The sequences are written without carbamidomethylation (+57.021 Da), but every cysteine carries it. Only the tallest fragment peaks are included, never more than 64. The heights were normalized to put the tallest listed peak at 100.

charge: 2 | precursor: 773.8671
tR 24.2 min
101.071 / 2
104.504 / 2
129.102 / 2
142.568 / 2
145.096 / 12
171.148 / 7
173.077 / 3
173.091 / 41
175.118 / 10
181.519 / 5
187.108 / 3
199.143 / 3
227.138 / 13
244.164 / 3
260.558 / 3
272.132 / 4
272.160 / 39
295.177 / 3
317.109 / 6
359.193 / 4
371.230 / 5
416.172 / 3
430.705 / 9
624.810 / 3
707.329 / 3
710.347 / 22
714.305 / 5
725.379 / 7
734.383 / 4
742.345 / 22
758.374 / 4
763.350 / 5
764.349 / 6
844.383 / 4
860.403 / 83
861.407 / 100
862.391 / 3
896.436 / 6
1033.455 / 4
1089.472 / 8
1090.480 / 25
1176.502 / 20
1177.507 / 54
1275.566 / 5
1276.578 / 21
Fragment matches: {"y8": 860.403, "b2": 173.091, "b3": 272.160, "y12": 1176.502, "a2": 145.096, "y1": 175.118, "y8²⁺": 430.705, "y11": 1089.472, "VV-CO internal": 171.148, "SGGD internal": 317.109, "y13": 1275.566, "y7": 763.350, "b4": 371.230, "y2-NH3": 272.132, "VV internal": 199.143, "VS internal": 187.108, "a3": 244.164}
Leading candidate: TAVVSGGDPGGTCVNR [90%]
PTMs: only the fixed ones
Formula: C61H103N21O24S
Calculated mass: 1545.7206 Da
Error: -0.6 ppm
Intensity explained: 44%
Bonds covered: 7 of 15
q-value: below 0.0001
Organism: Toxoplasma gondii
Precursor neutral mass: 1545.720 Da

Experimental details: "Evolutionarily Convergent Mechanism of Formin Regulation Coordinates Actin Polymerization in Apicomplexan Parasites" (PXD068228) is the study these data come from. organism=Toxoplasma gondii ME49. Recorded for this sample: strain: ME49; extract: in-gel tryptic digest. Protease: trypsin. The mass spectrometer used for acquisition was Orbitrap Eclipse.